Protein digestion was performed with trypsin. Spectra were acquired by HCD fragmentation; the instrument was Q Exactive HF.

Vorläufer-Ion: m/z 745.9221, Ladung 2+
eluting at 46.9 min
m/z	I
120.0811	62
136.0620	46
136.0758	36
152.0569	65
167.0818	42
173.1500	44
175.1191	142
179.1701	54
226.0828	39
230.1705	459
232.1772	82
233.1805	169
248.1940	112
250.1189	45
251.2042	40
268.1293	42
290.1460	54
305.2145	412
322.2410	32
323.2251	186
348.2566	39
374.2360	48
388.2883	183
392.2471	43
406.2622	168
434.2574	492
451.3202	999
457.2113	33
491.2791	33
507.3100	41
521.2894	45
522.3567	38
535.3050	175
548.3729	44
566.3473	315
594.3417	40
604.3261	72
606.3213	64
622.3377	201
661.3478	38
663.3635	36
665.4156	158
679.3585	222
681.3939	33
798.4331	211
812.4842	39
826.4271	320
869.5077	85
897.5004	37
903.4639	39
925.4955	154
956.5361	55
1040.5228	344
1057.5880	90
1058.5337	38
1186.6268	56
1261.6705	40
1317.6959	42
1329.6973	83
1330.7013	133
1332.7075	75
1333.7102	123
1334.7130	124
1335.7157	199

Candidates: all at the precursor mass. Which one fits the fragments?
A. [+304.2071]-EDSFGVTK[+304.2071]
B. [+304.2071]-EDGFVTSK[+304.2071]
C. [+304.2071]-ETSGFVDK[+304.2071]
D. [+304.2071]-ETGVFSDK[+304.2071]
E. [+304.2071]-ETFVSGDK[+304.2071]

C, that is, [+304.2071]-ETSGFVDK[+304.2071]. Matching the b and y ions to the spectrum gives 4 for A, 4 for B, 14 for C, 8 for D and 8 for E.

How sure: 99%
Explained peaks: 451.3202 = y(1), 566.3473 = y(2), 665.4156 = y(3), 812.4842 = y(4), 869.5077 = y(5), 956.5361 = y(6), 1057.5880 = y(7), 434.2574 = b(1), 535.3050 = b(2), 622.3377 = b(3), 679.3585 = b(4), 826.4271 = b(5), 925.4955 = b(6), 1040.5228 = b(7), 604.3261 = b(3)-H2O, 661.3478 = b(4)-H2O, 406.2622 = a(1), 507.3100 = a(2), 594.3417 = a(3), 798.4331 = a(5), 897.5004 = a(6), 120.0811 = F immonium, 305.2145 = intact tag